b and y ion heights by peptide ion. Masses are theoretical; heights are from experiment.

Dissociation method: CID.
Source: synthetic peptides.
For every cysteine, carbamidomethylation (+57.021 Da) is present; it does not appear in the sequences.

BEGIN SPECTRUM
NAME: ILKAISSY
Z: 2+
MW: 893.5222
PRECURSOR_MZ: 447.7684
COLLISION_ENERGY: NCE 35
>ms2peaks
(182.081;340) <y1+>
(227.175;340) <b2+>
(269.113;120) <y2+>
(270.199;20) <b5++>
(313.715;20) <b6++>
(334.684;80) <y6++>
(355.270;40) <b3+>
(356.145;260) <y3+>
(357.231;100) <b7++>
(391.226;70) <y7++>
(426.307;190) <b4+>
(469.229;20) <y4+>
(539.392;390) <b5+>
(540.266;160) <y5+>
(626.424;100) <b6+>
(668.361;999) <y6+>
(713.456;330) <b7+>
(781.445;100) <y7+>
END SPECTRUM

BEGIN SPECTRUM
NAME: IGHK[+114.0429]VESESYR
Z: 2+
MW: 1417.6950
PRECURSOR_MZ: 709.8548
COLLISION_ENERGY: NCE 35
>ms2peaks
(308.172;50) <b3+>
(338.182;30) <y2+>
(425.214;100) <y3+>
(550.310;130) <b4+>
(554.257;30) <y4+>
(556.273;40) <y8++>
(622.799;20) <b10++>
(624.802;999) <y9++>
(641.289;160) <y5+>
(649.378;130) <b5+>
(653.313;310) <y10++>
(770.332;200) <y6+>
(778.421;60) <b6+>
(865.453;10) <b7+>
(869.400;300) <y7+>
(994.495;40) <b8+>
(1081.527;10) <b9+>
(1111.538;180) <y8+>
(1244.591;20) <b10+>
END SPECTRUM

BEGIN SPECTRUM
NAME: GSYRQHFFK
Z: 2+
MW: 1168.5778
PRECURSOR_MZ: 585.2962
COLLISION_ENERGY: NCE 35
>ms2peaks
(294.181;375) <y2+>
(365.175;100) <b6++>
(431.738;25) <y6++>
(438.709;949) <b7++>
(441.250;325) <y3+>
(464.225;150) <b4+>
(512.243;924) <b8++>
(513.269;624) <y7++>
(556.785;50) <y8++>
(578.309;100) <y4+>
(592.284;125) <b5+>
(706.367;75) <y5+>
(729.343;674) <b6+>
(862.468;50) <y6+>
(876.411;999) <b7+>
(1023.480;475) <b8+>
(1025.532;50) <y7+>
END SPECTRUM

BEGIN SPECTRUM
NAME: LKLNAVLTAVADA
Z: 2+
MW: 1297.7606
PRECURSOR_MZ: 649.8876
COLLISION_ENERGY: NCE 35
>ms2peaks
(205.082;40) <y2+>
(242.186;30) <b2+>
(276.119;70) <y3+>
(355.270;30) <b3+>
(375.187;60) <y4+>
(376.755;20) <b7++>
(427.279;90) <b8++>
(446.225;70) <y5+>
(462.797;30) <b9++>
(469.313;40) <b4+>
(512.332;100) <b10++>
(540.350;120) <b5+>
(547.272;180) <y6+>
(547.850;240) <b11++>
(593.346;200) <y12++>
(605.364;999) <b12++>
(639.419;210) <b6+>
(660.356;80) <y7+>
(752.503;240) <b7+>
(759.425;50) <y8+>
(830.462;40) <y9+>
(853.551;160) <b8+>
(924.588;170) <b9+>
(944.505;30) <y10+>
(1023.656;310) <b10+>
(1057.589;30) <y11+>
(1094.693;190) <b11+>
(1185.684;20) <y12+>
END SPECTRUM

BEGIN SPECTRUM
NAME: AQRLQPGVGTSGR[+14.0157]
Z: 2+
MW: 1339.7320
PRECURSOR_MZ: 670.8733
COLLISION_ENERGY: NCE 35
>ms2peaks
(200.103;30) <b2+>
(246.156;10) <y2+>
(295.666;10) <y6++>
(333.188;30) <y3+>
(356.204;160) <b3+>
(372.704;30) <y8++>
(425.748;30) <b8++>
(434.236;30) <y4+>
(436.733;10) <y9++>
(469.288;120) <b4+>
(491.257;140) <y5+>
(504.783;30) <b10++>
(548.299;30) <b11++>
(571.325;120) <y11++>
(576.810;70) <b12++>
(590.326;60) <y6+>
(597.347;559) <b5+>
(635.355;90) <y12++>
(647.347;170) <y7+>
(694.399;20) <b6+>
(744.400;999) <y8+>
(751.421;50) <b7+>
(850.489;170) <b8+>
(872.458;130) <y9+>
(907.511;50) <b9+>
(985.543;360) <y10+>
(1008.559;70) <b10+>
(1095.591;50) <b11+>
(1152.612;190) <b12+>
END SPECTRUM

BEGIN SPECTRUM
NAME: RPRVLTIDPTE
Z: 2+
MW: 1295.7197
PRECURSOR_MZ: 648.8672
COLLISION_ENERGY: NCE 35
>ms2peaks
(254.161;10) <b2+>
(346.161;30) <y3+>
(476.290;999) <b8++>
(575.341;10) <b10++>
(951.573;50) <b8+>
(1043.573;20) <y9+>
END SPECTRUM

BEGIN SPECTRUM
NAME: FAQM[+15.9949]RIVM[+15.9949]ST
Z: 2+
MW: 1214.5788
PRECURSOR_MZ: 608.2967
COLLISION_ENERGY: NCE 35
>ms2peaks
(207.098;38) <y2+>
(354.133;307) <y3+>
(431.734;154) <b7++>
(435.215;77) <y7++>
(453.201;192) <y4+>
(494.207;154) <b4+>
(499.244;269) <y8++>
(505.252;845) <b8++>
(534.762;384) <y9++>
(548.768;807) <b9++>
(566.285;154) <y5+>
(650.308;115) <b5+>
(722.387;77) <y6+>
(763.392;384) <b6+>
(862.460;999) <b7+>
(869.422;115) <y7+>
(997.481;77) <y8+>
(1009.496;230) <b8+>
END SPECTRUM

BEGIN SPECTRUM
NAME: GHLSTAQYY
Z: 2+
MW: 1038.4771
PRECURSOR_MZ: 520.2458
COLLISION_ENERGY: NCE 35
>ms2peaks
(182.081;320) <y1+>
(308.172;20) <b3+>
(345.145;789) <y2+>
(348.177;20) <b7++>
(395.204;30) <b4+>
(429.709;709) <b8++>
(473.203;80) <y3+>
(496.251;30) <b5+>
(544.240;20) <y4+>
(567.289;130) <b6+>
(645.288;20) <y5+>
(695.347;999) <b7+>
(732.320;10) <y6+>
(858.410;899) <b8+>
END SPECTRUM